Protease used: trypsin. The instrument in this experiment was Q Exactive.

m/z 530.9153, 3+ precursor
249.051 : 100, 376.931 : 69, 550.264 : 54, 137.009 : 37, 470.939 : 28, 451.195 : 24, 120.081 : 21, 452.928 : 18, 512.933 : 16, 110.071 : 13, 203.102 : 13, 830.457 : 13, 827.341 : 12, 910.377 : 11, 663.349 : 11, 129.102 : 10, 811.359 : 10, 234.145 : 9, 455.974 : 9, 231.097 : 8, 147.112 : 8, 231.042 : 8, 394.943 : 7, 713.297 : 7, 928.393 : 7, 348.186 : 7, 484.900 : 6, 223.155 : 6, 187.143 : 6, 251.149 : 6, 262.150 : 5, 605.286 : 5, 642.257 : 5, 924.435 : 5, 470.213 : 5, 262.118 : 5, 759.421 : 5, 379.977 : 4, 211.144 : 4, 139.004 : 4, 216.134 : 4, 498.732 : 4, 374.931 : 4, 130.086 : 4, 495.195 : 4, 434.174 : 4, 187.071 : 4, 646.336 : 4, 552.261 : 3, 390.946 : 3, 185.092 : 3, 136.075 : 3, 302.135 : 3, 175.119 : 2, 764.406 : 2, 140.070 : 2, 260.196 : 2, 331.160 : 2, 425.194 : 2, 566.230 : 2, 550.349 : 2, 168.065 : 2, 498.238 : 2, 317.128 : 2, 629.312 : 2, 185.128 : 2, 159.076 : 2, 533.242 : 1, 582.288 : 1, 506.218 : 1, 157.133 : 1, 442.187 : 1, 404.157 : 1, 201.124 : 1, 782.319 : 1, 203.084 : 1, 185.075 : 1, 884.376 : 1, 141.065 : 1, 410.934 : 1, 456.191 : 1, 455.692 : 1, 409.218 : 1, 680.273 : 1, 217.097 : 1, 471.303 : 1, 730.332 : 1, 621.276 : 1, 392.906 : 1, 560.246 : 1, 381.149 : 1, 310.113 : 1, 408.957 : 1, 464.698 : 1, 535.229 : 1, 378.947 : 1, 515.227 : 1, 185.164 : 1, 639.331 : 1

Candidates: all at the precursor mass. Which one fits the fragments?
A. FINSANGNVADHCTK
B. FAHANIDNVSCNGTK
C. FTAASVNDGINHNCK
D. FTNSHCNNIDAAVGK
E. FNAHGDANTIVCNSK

Pick E, FNAHGDANTIVCNSK. How many b and y ions does each candidate match? 2 for A, 1 for B, 1 for C, 1 for D and 13 for E.

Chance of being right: 99%
Assignments: [(550.264, "y5"), (451.195, "y4"), (120.081, "Imm-F"), (110.071, "Imm-H"), (827.341, "b8"), (910.377, "b9-H2O"), (663.349, "y6"), (129.102, "y1-H2O"), (234.145, "y2"), (147.112, "y1"), (713.297, "b7"), (928.393, "b9"), (348.186, "y3"), (642.257, "b6"), (470.213, "b4"), (262.118, "b2"), (216.134, "y2-H2O"), (130.086, "y1-NH3"), (552.261, "y11-H2O 2+"), (331.160, "y3-NH3"), (317.128, "int. VCN"), (533.242, "y5-NH3"), (404.157, "int. VCNS"), (456.191, "b9-H2O 2+ M+1"), (455.692, "b9-H2O 2+"), (217.097, "y4-H2O 2+"), (621.276, "y12-NH3 2+"), (381.149, "int. AHGD"), (310.113, "int. HGD"), (464.698, "b9 2+")]